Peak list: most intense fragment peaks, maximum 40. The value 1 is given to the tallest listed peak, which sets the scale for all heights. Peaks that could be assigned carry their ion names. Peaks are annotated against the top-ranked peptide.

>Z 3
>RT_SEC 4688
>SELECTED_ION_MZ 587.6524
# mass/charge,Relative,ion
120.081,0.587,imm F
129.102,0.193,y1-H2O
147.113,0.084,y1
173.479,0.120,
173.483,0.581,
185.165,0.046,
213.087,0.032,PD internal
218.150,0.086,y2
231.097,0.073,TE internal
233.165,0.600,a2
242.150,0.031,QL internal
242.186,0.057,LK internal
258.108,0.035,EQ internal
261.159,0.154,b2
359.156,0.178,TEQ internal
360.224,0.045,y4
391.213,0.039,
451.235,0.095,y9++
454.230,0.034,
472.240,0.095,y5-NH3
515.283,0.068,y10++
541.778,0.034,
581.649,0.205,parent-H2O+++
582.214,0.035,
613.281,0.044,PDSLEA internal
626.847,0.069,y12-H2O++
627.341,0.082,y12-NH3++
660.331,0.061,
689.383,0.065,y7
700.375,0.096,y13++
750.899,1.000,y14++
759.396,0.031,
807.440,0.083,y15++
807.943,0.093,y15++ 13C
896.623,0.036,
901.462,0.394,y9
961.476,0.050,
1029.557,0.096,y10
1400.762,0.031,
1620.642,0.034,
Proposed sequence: FLTEQLKPDSLEAAAK
Est. probability: 99%
Modified residues: none; Monoisotopic mass: 1759.9356 Da; Precursor mass error: -0.1 ppm; Share of listed intensity explained: 80%; Backbone bonds with an ion: 9 of 15; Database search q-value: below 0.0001; Protein: S-formylglutathione hydrolase (CHLRE_03g158800v5, A0A2K3DW83); Organism: Chlamydomonas reinhardtii; Stretches of unproven order: E4-L6, P8-D9, S10-E12

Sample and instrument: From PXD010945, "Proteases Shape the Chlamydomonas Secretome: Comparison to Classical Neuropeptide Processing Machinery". The sample under study is from Chlamydomonas reinhardtii. Conditions of this sample: material: soluble secretome of mating gametes; extract: SDS-PAGE gel slice, tryptic digest. The sample was digested using trypsin. How were the spectra acquired? On Orbitrap Fusion, using HCD.